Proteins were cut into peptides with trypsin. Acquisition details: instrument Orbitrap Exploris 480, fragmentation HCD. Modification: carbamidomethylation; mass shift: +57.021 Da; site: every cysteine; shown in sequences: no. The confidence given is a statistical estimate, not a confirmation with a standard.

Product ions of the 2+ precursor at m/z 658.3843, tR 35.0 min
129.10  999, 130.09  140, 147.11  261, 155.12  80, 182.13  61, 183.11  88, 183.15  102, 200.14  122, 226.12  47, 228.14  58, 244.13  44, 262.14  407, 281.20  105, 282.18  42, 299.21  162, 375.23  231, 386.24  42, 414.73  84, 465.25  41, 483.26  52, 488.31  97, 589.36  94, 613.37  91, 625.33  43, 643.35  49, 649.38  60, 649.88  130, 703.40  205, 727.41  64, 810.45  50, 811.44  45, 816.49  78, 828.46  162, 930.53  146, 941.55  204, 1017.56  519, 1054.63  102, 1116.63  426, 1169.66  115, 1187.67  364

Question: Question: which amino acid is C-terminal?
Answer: Lysine, K.

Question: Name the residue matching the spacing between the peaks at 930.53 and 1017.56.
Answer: Gap: 87.03 | Match: serine (S) | Residue mass: 87.03

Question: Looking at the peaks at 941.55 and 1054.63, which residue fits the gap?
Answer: The residue matching the gap of 113.08 is leucine or isoleucine (L/I), residue mass 113.08.

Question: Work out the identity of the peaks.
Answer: y1-H2O 129.10; y1-NH3 130.09; y1 147.11; b2-H2O 182.13; b2-NH3 183.11; b2 200.14; int NI 228.14; y2-H2O 244.13; y2 262.14; b3-H2O 281.20; b3-NH3 282.18; b3 299.21; y3 375.23; b4 386.24; b8 2+ 414.73; b5-NH3 483.26; y4 488.31; y5 589.36; b6 613.37; prec-H2O 2+ 649.38; prec-NH3 2+ 649.88; y6 703.40; b7 727.41; b8-H2O 810.45; b8-NH3 811.44; y7 816.49; b8 828.46; y8 930.53; b9 941.55; y9 1017.56; b10 1054.63; y10 1116.63; b11 1169.66; y11 1187.67

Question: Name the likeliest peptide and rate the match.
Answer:
1. KAVSNINTLLDK: high

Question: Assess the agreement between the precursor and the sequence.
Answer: We calculate m/z 658.3826, so the error is +2.5 ppm.

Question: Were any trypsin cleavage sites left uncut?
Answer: 1, C-terminal to K1.

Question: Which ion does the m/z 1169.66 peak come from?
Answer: It is b11 at m/z 1169.66: the first 11 residues (KAVSNINTLLD), charge 1+.